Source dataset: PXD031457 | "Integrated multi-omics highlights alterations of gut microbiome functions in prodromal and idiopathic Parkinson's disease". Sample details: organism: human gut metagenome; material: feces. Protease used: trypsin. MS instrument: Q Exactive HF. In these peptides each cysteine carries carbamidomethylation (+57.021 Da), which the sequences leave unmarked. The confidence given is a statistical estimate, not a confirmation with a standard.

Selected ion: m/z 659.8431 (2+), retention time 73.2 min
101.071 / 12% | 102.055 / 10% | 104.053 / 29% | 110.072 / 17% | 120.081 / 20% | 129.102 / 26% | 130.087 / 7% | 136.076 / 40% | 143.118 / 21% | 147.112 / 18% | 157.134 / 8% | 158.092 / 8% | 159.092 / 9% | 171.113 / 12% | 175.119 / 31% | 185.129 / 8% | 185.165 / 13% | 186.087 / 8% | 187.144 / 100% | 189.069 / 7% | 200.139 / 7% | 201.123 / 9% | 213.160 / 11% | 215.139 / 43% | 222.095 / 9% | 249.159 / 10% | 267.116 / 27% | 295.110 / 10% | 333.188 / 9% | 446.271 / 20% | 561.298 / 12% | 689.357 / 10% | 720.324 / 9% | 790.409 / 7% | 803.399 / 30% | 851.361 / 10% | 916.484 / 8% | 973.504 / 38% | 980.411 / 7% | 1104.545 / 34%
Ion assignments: 175.119 [y1 +R], 333.188 [y3 +TG], 446.271 [y4 +L], 561.298 [y5 +D], 689.357 [y6 +Q], 803.399 [y7 +N], 916.484 [y8 +L], 973.504 [y9 +G], 1104.545 [y10 +M], 215.139 [b2 +TL], 158.092 [y1-NH3], 187.144 [a2], 143.118 [internal GL-CO], 171.113 [internal GL], 189.069 [internal MG], 101.071 [immonium Q], 104.053 [immonium M]
Possible identities: {"TLMGLNQDLTGR": "99%"}
Chemical formula: C54H95N17O19S | Error: +0.4 ppm | Intensity explained: 59%